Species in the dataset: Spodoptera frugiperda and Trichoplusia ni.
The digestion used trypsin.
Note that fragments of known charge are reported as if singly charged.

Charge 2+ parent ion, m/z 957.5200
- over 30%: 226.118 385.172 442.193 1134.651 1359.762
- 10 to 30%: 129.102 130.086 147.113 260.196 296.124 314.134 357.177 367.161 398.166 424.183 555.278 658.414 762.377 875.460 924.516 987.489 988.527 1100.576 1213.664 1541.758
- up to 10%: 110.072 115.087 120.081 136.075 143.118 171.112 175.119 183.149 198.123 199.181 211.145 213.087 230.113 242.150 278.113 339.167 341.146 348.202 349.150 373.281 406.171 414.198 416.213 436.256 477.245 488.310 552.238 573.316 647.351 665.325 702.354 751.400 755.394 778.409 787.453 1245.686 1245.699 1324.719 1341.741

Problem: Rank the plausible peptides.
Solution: (pyro)-QTTAGLPQPIHEGIDILK
Reliability: 99%

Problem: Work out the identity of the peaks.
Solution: [(110.072, "immonium H"), (129.102, "y1-H2O"), (130.086, "y1-NH3"), (143.118, "internal GL-CO"), (147.113, "y1"), (171.112, "internal GL"), (183.149, "internal LP-CO"), (198.123, "internal PQ-CO"), (211.145, "internal LP"), (213.087, "b2"), (226.118, "internal PQ"), (230.113, "internal TAG"), (242.150, "internal AGL"), (260.196, "y2"), (296.124, "b3-H2O"), (314.134, "b3"), (348.202, "internal PIH"), (357.177, "a4"), (367.161, "b4-H2O"), (373.281, "y3"), (385.172, "b4"), (414.198, "a5"), (424.183, "b5-H2O"), (436.256, "internal LPQP"), (442.193, "b5"), (477.245, "internal PIHE"), (488.310, "y4"), (555.278, "b6"), (573.316, "internal PQPIH"), (647.351, "internal PIHEGI"), (658.414, "y6"), (702.354, "internal PQPIHE"), (762.377, "b8-H2O"), (787.453, "y7"), (875.460, "b17-H2O++"), (924.516, "y8"), (1134.651, "y10"), (1245.686, "y11-NH3"), (1341.741, "y12-H2O"), (1359.762, "y12"), (1541.758, "b15")]

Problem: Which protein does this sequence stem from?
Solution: SFRICE_001858 (SFRICE_001858, A0A2H1V7H1, Spodoptera frugiperda), residues 466 to 483; the same sequence is also encoded elsewhere (other genes: 1).

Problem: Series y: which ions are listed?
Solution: y1, y2, y3, y4, y6, y7, y8, y10 and y12.

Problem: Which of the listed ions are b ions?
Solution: b2, b3, b4, b5, b6 and b15.